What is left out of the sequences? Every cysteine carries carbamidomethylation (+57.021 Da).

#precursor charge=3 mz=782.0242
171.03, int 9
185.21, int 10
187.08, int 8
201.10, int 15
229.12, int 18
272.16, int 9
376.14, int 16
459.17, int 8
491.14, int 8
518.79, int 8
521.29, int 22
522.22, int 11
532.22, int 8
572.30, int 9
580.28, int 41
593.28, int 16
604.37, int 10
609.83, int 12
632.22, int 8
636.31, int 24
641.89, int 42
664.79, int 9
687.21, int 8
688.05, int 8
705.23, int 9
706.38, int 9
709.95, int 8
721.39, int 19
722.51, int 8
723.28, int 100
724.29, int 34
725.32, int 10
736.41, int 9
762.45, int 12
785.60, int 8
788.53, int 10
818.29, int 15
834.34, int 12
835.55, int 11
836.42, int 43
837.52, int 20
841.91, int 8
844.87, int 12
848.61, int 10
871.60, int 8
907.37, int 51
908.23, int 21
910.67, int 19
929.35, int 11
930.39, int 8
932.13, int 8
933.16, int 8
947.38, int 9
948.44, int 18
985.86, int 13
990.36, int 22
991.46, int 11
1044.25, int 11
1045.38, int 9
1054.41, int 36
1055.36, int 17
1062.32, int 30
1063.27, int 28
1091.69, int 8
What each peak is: 521.29 = y4+, 636.31 = y5+, 723.28 = y6+, 836.42 = y7+, 907.37 = y8+, 1054.41 = y9+, 593.28 = y10++, 641.89 = y11++, 604.37 = b5+, 705.23 = b6+, 818.29 = b7+, 947.38 = b8+, 1062.32 = b9+, 580.28 = b10++, 376.14 = y3-NH3+, 687.21 = b6-H2O+, 929.35 = b8-H2O+, 201.10 = a2+, 229.12 = b2+ or y2-NH3+, 724.29 = y6+ isotope, 837.52 = y7+ isotope, 908.23 = y8+ isotope, 930.39 = b8-H2O+ isotope, 1055.36 = y9+ isotope
Call: IDIDM[+15.9949]TIEDPMM[+15.9949]ALSDQFAR
Assignment confidence: 90%
Could also be: IDIDM[+15.9949]TIEDPM[+15.9949]MALSDQFAR (prob. 10%)
Modifications: oxidation on M5 and oxidation on M12; Chemical formula: C98H158N24O36S3; Calculated monoisotopic mass: 2343.0433 Da; Precursor mass error: +3.2 ppm; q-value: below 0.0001; Protein: 2-hydroxyglutaryl-CoA dehydratase D-component (hgdB, D6GTN6); Residues: 272-291; Species: Filifactor alocis; Measured neutral mass: 2343.051 Da; Order not shown by the fragments: I1-M5, Q17-R20

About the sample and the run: The sample is from Filifactor alocis. Recorded for this sample: material: cells; medium: fastidious anaerobe agar; time: 3 days; extract: tryptic digest (PreOmics iST). The peptides come from proteins digested with trypsin. Fragmentation by HCD; spectra measured on Orbitrap Fusion. Fragment tolerance: 0.5 m/z.